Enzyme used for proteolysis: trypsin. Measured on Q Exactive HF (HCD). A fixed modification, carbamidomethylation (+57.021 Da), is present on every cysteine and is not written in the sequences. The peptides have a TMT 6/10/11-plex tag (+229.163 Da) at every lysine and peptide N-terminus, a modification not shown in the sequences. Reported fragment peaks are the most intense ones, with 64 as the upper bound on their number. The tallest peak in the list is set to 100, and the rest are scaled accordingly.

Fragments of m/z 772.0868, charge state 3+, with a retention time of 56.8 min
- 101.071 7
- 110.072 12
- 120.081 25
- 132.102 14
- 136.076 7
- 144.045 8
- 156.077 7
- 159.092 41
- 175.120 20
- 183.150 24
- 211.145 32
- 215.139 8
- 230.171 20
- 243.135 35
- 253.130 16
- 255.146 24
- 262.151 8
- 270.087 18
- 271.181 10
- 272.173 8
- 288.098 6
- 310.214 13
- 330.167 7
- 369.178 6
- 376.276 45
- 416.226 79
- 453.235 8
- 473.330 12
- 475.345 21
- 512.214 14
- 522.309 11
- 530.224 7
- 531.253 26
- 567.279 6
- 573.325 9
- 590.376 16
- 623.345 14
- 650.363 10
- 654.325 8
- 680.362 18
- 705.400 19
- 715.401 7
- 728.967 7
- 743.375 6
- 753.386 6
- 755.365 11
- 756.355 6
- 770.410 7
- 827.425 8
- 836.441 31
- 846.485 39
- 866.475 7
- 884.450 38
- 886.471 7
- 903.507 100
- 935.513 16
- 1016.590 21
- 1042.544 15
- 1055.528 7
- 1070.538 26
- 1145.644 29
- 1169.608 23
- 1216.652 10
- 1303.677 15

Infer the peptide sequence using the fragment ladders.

The uncharged mass of the precursor at m/z 772.0868 (3+) is 2313.239 Da.

Beginning at water plus a proton (19.018), read the y ions from the C-terminus:
y1 376.276: +357.258 = K(+229.16)
y2 475.345: +99.069 = V
y3 590.376: +115.031 = D
y4 705.400: +115.024 = D
y5 836.441: +131.041 = M
y6 935.513: +99.072 = V
y8 1145.644: +210.131 = possibly L/I + P (order not shown)
Delta (MH+ - last y): 1168.60 = a gap, not read here

Stepping through the b ions from the N-terminus, beginning from a proton (1.007):
b 623.345: +622.338 = a gap, not read here
b 770.410: +147.065 = F
b 827.425: +57.015 = G
b 884.450: +57.025 = G
b 1070.538: +186.088 = W
b 1169.608: +99.070 = V

What the steps support is {622.338}FGGWV{210.131}VMDDVK; they leave the rest open.

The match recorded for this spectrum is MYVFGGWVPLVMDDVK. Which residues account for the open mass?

622.338 Da is (+229.16)-MYV, whose residues add up to 622.335.
210.131 Da is PL, whose residues add up to 210.137.
Calculated mass 2313.231 Da; observed 2313.239 Da.

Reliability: near certain
Peak identities: 120.081 (imm(F)), 136.076 (imm(Y)), 159.092 (imm(W)), 230.171 (cleaved tag), 310.214 (internal VPL), 376.276 (y1), 475.345 (y2), 573.325 (y8^2+), 590.376 (y3), 623.345 (b3), 705.400 (y4), 770.410 (b4), 827.425 (b5), 836.441 (y5), 884.450 (b6), 935.513 (y6), 1042.544 (a7), 1070.538 (b7), 1145.644 (y8), 1169.608 (b8)